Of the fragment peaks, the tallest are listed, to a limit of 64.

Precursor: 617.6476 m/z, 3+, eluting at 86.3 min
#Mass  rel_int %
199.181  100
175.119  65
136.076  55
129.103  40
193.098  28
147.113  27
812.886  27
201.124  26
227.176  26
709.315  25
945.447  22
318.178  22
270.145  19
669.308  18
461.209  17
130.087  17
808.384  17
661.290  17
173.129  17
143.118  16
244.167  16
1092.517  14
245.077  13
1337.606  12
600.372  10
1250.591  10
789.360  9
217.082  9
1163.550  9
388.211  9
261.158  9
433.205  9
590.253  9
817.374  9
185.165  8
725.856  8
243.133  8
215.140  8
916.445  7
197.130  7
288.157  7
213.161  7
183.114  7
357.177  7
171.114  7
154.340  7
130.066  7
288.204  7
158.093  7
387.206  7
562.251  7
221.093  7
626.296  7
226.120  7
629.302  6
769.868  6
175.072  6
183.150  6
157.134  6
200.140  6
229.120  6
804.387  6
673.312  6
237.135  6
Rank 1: IISSLSSAFHVFEDGNK
Confidence: near certain, 99%
Monoisotopic mass: 1849.9210 Da
Intensity explained: 47%
Bond coverage: 14 of 16
Protein match: Mitotic checkpoint serine/threonine-protein kinase BUB1 (BUB1, O43683)
Location: 519-535
Organism: Homo sapiens
Measured neutral mass: 1849.921 Da
Stretches of unproven order: none
Annotated peaks: 147.11 (y1), 261.16 (y2), 318.18 (y3), 433.21 (y4), 562.25 (y5), 709.32 (y6), 808.38 (y7), 945.45 (y8), 1092.52 (y9), 1163.55 (y10), 1250.59 (y11), 1337.61 (y12), 669.31 (y12++), 725.86 (y13++), 812.89 (y15++), 227.18 (b2), 129.10 (y1-H2O), 130.09 (y1-NH3), 199.18 (a2), 270.15 (ISS-H2O internal), 288.16 (ISS internal)

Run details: The biological source of the sample is Homo sapiens. Digestion was done with trypsin. The spectra were recorded with HCD fragmentation.